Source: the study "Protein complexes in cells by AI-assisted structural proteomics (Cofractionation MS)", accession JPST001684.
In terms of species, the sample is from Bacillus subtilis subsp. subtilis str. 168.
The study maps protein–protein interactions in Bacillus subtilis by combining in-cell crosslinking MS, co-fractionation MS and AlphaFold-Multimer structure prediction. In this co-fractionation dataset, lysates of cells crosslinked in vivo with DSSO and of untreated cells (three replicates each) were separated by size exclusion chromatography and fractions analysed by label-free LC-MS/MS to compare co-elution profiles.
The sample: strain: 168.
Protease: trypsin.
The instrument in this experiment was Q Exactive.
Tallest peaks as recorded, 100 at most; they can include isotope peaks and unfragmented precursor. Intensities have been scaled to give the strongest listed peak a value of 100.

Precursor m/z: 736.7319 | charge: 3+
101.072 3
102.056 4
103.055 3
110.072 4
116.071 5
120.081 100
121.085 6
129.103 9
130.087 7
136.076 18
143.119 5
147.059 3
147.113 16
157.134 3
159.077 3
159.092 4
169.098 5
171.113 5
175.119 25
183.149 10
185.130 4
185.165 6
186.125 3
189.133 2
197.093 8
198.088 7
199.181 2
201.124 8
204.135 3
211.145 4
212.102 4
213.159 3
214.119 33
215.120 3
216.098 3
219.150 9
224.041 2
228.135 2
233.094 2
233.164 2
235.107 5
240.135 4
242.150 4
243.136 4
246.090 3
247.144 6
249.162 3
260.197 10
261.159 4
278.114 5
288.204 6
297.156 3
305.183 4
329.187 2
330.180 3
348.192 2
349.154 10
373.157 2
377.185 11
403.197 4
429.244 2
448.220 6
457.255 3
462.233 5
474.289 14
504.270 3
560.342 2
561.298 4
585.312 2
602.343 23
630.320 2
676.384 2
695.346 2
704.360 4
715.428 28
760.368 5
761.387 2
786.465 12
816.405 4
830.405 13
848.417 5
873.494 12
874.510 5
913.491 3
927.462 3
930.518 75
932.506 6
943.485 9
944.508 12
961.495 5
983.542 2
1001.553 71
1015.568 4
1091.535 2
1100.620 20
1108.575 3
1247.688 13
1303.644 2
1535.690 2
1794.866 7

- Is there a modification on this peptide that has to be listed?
  Yes, the peptide carries methylation on E6.

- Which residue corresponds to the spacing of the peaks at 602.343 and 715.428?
  The gap is 113.085, which matches leucine or isoleucine (L/I), residue mass 113.084.

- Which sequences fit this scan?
  VNYALE(me)GSIFVAGSAIQWLR (0.90)

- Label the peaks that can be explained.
  175.119 [y1], 288.204 [y2], 474.289 [y3], 602.343 [y4], 715.428 [y5], 786.465 [y6], 873.494 [y7], 930.518 [y8], 1001.553 [y9], 1100.620 [y10], 1247.688 [y11], 214.119 [b2], 377.185 [b3], 448.220 [b4], 561.298 [b5], 704.360 [b6], 761.387 [b7], 848.417 [b8], 961.495 [b9], 1108.575 [b10], 457.255 [y3-NH3], 585.312 [y4-NH3], 913.491 [y8-NH3], 983.542 [y9-H2O], 197.093 [b2-NH3], 830.405 [b8-H2O], 943.485 [b9-H2O], 1091.535 [b10-NH3], 186.125 [a2], 143.119 [int(VA-CO)], 157.134 [int(AL-CO)], 159.077 [int(SA)], 171.113 [int(VA)], 185.130 [int(AL)], 198.088 [int(AGS-H2O)], 201.124 [int(SI)], 216.098 [int(AGS)], 219.150 [int(FV-CO)], 228.135 [int(VAG)], 233.164 [int(IF-CO)], 235.107 [int(YA)], 242.150 [int(IQ)], 247.144 [int(FV)], 261.159 [int(IF)], 278.114 [int(NY)], 348.192 [int(YAL)], 349.154 [int(NYA)], 462.233 [int(NYAL)], 101.072 [immonium Q], 120.081 [immonium F], 136.076 [immonium Y], 159.092 [immonium W], 121.085 [immonium F M+1], 215.120 [b2 M+1]

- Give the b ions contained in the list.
  b2, b3, b4, b5, b6, b7, b8, b9 and b10.

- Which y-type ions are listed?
  y1, y2, y3, y4, y5, y6, y7, y8, y9, y10 and y11.